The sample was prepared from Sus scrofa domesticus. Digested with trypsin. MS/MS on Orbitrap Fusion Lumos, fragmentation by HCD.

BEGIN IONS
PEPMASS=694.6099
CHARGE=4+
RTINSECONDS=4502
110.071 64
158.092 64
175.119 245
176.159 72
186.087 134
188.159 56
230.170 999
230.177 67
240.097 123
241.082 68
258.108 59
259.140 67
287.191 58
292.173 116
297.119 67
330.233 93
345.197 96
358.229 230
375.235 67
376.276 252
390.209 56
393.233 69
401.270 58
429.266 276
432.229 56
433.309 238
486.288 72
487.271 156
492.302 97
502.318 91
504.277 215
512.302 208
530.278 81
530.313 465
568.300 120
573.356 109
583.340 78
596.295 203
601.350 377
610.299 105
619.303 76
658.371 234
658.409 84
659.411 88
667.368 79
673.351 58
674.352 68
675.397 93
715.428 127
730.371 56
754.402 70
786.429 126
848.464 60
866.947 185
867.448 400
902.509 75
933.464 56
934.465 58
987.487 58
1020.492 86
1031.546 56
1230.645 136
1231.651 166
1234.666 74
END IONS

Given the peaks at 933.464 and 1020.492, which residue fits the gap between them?
The gap equals 87.028 and corresponds to serine (S), which has a residue mass of 87.032.

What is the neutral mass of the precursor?
2774.410 Da [(m/z − 1.00728) × 4].

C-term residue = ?
Arginine, symbol R.

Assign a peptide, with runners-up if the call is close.
(tmt)-GAATAGQQEPEK(tmt)ESGGSIDEVTR
Confidence in the match: 99%
Alternative assignments: none

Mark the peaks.
175.119: y1, 375.235: y3, 504.277: y4, 619.303: y5, 933.464: y9, 1020.492: y10, 866.947: y14²⁺, 287.191: b1, 358.229: b2, 429.266: b3, 530.313: b4, 601.350: b5, 658.371: b6, 786.429: b7, 158.092: y1-NH3, 259.140: y2-NH3, 512.302: b4-H2O, 583.340: b5-H2O, 330.233: a2, 401.270: a3, 502.318: a4, 573.356: a5, 230.170: intact tag, 934.465: y9 M+1
Probably co-isolated: (tmt)-QEWGPGQK(tmt) (2+), giving 376.276: y1, 487.271: b2, 658.409: y4, 673.351: b3, 715.428: y5, 730.371: b4